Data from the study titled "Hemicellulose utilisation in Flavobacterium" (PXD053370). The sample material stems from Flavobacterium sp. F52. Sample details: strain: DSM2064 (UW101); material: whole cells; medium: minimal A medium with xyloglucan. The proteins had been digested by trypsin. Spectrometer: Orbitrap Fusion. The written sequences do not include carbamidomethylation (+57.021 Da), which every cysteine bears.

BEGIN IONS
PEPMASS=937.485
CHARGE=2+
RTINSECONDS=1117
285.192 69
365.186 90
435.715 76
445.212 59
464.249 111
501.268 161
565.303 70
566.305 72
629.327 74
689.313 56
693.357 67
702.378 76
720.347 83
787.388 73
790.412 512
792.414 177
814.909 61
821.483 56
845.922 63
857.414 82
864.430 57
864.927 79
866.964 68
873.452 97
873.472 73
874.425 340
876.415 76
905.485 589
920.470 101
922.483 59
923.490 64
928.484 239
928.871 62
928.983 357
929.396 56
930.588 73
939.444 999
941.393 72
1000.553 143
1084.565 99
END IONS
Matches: {"GKVTDQTGSPLPGATVM[Oxidation]AK": 0.99}
Modified residues: oxidation on M17
Chemical formula: C79H136N22O28S
Theoretical neutral mass: 1872.9615 Da
Explained intensity: 55%
Bond coverage: 11 of 18
Stretches of unproven order: G1-V3, T4-D5, T7-G8, P10-L11, G13-A14, M17-A18
Annotation: b3 (285.192); y3 (365.186); y4 (464.249); b5 (501.268); y5 (565.303); b6 (629.327); y7 (693.357); b8 (787.388); y8 (790.412); b9-NH3 (857.414); b18^2 (864.430); b18^2 iso1 (864.927); b9 (874.425); precursor-CH4SO^2 (905.485); precursor-H2O^2 (928.484); precursor-NH3^2 (928.983); y10 (1000.553); b11 (1084.565)